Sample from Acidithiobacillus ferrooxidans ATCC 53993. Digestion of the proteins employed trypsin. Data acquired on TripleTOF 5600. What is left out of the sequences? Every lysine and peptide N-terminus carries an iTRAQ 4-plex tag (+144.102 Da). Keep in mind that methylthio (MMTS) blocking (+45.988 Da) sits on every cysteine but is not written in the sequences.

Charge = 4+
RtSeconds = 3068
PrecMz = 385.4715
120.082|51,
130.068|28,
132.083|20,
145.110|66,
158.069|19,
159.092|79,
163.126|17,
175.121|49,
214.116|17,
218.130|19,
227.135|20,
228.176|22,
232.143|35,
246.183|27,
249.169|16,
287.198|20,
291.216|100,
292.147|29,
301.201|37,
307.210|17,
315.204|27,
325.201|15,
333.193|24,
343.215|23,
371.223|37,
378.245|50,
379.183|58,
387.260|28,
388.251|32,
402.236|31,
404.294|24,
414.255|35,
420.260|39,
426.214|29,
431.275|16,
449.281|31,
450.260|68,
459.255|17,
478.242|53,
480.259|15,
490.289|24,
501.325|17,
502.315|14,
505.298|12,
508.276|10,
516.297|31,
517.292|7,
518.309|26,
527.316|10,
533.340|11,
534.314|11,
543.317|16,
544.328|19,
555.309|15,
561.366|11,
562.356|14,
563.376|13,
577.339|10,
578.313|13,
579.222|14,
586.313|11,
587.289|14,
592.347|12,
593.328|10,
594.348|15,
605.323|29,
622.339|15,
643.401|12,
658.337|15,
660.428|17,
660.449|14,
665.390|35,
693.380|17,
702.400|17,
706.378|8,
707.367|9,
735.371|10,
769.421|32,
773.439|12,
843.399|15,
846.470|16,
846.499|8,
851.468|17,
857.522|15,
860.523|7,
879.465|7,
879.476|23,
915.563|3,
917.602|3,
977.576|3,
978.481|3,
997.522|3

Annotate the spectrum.
- 175.121: y1 +R
- 561.366: y3 +NK
- 660.428: y4 +V
- 846.499: y5 +W
- 232.143: b1 +S
- 622.339: b4 +RFS
- 693.380: b5 +A
- 879.465: b6 +W
- 544.328: y3-NH3
- 643.401: y4-NH3
- 371.223: b2-NH3
- 517.292: b3-H2O
- 605.323: b4-NH3
- 594.348: a4
- 665.390: a5
- 851.468: a6
- 120.082: immonium F
- 159.092: immonium W
- 145.110: whole tag

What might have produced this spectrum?
SRFSAWVNKR
Confidence: 0.99

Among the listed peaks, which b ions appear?
b1, b4, b5 and b6.

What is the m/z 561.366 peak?
The ion y3 gives the peak at m/z 561.366; it corresponds to the last 3 residues (NKR), charge 1+.

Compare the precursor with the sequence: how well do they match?
The expected m/z is 385.4753, making the error -9.9 ppm.

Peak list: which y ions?
y1, y3, y4 and y5.